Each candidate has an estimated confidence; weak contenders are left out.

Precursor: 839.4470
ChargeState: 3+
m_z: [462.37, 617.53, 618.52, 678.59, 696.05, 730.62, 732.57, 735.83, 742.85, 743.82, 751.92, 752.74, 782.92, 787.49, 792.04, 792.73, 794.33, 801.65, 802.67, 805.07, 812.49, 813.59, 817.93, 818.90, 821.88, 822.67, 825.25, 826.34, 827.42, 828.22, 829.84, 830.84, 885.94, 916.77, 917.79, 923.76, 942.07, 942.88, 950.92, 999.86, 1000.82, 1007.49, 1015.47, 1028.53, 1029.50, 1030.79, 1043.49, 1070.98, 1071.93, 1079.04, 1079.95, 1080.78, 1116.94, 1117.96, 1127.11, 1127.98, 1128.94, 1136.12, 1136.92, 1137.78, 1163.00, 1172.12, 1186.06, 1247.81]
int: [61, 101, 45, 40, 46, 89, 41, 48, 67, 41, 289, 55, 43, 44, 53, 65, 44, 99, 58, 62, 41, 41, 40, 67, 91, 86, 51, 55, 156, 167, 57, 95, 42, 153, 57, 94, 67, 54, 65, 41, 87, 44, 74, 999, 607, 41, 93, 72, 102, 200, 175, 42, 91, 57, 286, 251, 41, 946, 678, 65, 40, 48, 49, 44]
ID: FVNTPLYVVHVMSIDALEEIAR 99%
Mods: none; Formula: C115H182N28O33S; Precursor mass error: +1.9 ppm; Share of listed intensity explained: 26%; Bonds covered: 8 of 21; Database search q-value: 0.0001; Observed mass: 2515.319 Da; Order taken from the database: F1-N3, P5-V11, S13-I14, E18-R22
What each peak is: 617.53 y_5, 730.62 y_6, 801.65 y_7, 916.77 y_8, 1116.94 y_10, 1247.81 y_11, 1028.53 y_18^2, 1079.04 y_19^2, 462.37 b_4, 950.92 b_17^2, 618.52 y_5 iso1, 802.67 y_7 iso1, 917.79 y_8 iso1, 1117.96 y_10 iso1

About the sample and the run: The sample was prepared from Selaginella moellendorffii. Experimental condition: run type: fraction series; material: green tissue; extract: native protein extract, size exclusion chromatography; fraction: SEC fraction 20. Protease for the digest: trypsin. The peptides were measured on Orbitrap Fusion Lumos. Fragments were measured at unit resolution, so match them within 0.5 m/z.